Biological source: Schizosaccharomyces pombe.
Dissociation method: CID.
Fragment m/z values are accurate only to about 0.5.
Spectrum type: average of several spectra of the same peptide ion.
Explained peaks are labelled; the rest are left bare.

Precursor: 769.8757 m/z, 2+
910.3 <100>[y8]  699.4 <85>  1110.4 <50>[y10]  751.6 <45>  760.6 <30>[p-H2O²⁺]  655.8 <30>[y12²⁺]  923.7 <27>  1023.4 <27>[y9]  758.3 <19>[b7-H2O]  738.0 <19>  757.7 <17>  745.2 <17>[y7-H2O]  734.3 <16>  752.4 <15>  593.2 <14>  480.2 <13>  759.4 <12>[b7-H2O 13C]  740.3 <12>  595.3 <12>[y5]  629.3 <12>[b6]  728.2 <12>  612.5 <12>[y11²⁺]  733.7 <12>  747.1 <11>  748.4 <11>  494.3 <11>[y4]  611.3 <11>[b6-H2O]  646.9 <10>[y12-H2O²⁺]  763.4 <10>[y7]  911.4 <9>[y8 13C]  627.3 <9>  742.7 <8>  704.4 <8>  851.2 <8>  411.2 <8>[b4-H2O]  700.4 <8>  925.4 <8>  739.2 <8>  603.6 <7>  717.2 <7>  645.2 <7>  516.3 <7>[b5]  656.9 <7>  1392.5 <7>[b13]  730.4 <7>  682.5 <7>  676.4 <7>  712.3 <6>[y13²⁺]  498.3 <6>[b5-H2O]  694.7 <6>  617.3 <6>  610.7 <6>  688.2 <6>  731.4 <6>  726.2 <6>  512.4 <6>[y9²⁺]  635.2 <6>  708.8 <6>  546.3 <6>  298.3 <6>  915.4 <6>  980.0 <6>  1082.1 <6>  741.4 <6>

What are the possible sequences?
  DISLSIM[Oxidation]PATM[Oxidation]EAK (0.99)

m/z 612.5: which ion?
m/z 612.5 represents y11²⁺, namely the last 11 residues (LSIMPATMEAK), charge 2+.

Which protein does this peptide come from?
Protein arginine N-methyltransferase skb1 (skb1, P78963), residues 535 to 548.

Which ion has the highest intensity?
m/z 910.3: y8, the last 8 residues (MPATMEAK), charge 1+.